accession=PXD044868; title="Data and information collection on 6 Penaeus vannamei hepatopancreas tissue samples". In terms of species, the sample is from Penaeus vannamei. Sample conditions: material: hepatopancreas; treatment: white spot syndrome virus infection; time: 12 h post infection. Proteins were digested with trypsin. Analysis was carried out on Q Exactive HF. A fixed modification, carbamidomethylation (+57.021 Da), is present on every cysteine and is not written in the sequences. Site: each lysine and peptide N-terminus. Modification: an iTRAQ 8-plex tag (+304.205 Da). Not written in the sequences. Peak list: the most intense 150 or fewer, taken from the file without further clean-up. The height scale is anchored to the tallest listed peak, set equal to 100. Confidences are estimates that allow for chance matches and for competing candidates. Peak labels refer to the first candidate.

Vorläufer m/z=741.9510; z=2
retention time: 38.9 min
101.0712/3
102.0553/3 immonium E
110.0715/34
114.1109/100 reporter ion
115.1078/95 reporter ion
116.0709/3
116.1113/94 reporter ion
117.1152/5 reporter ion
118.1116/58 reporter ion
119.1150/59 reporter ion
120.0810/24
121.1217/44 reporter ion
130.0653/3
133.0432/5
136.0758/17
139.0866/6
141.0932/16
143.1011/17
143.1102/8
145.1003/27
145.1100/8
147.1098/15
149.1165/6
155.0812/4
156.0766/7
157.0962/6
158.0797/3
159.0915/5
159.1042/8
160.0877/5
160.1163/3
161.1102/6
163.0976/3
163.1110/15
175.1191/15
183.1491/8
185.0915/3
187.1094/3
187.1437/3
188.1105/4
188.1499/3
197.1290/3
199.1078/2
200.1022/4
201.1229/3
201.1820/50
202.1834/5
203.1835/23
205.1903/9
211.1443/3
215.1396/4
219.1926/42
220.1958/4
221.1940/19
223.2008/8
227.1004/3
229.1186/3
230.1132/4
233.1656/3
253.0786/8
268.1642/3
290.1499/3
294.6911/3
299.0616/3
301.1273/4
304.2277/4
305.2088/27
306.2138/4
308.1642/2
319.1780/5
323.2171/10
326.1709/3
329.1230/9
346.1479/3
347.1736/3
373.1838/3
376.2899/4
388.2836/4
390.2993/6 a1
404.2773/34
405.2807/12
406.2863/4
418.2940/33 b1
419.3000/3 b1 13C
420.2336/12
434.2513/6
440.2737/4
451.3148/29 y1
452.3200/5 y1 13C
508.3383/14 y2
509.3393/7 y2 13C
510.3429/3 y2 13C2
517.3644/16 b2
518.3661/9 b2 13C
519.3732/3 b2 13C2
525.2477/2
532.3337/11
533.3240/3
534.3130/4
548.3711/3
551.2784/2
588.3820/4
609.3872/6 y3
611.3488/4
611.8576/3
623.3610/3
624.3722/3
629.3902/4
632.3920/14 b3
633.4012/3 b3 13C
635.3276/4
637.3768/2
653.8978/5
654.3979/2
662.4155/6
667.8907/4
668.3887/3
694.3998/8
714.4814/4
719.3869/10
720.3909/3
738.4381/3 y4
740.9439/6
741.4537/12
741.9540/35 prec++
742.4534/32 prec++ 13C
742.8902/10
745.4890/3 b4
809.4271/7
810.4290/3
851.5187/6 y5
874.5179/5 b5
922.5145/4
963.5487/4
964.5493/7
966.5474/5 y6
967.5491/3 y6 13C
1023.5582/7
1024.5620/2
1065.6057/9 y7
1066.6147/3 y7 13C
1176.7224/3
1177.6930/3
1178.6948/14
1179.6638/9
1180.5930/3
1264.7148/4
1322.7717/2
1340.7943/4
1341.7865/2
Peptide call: IVDLETGK
Probability: 0.99
Elemental formula: C52[13C]14H115N15[15N]2O20 | Intensity explained: 45% | Backbone bonds with an ion: 7 of 7 | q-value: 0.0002 | Protein match: Uncharacterized protein (C7M84_000768, A0A3R7MEQ1) | Protein's organism: Penaeus vannamei | Measured neutral mass: 1481.887 Da